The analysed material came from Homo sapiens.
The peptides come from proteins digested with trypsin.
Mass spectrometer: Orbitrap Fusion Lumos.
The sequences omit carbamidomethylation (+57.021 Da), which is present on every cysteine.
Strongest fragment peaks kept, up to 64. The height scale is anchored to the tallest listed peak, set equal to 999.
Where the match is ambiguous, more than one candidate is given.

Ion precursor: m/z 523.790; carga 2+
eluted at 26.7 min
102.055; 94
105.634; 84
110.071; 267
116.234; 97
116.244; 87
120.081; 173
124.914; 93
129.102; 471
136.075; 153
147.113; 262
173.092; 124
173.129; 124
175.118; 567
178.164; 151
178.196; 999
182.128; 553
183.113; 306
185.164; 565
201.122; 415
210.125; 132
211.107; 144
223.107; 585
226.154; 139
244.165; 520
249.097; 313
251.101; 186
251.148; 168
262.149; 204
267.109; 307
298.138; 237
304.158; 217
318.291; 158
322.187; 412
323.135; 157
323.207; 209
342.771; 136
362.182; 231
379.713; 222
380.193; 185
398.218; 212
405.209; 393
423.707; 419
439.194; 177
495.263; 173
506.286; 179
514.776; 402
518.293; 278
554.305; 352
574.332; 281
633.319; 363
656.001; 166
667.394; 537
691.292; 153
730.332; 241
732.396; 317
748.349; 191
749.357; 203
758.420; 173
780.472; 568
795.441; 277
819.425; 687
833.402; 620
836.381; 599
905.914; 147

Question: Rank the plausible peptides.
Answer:
- EHIIHLER, 95%

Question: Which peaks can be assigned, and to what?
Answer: 102.055 (a1), 110.071 (H immonium), 175.118 (y1), 249.097 (b2-H2O), 267.109 (b2), 304.158 (y2), 362.182 (b3-H2O), 380.193 (b3), 554.305 (y4), 667.394 (y5), 780.472 (y6)

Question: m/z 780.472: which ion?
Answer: m/z 780.472 is y6: the last 6 residues (IIHLER), charge 1+.

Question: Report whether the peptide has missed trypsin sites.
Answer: Zero missed sites.